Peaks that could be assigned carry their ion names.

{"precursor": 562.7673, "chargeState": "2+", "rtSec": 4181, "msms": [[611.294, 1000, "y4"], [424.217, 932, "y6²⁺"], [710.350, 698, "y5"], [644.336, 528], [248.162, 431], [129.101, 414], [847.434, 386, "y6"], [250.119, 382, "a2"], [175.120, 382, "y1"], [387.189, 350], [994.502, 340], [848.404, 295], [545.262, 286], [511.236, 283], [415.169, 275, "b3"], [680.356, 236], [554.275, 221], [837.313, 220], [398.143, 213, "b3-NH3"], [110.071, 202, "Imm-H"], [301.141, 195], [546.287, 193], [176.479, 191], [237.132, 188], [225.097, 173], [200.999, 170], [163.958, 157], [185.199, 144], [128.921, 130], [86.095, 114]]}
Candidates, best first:
- NYHVWSYR: 0.98
Precursor mass error: +0.1 ppm; Explained intensity: 46%; Cleavages seen: 4 of 7; Order taken from the database: N1-Y2, W5-Y7

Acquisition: Recorded for this sample: organism: Saccharomyces cerevisiae. Enzyme used for proteolysis: trypsin. Precursor fragmentation: HCD.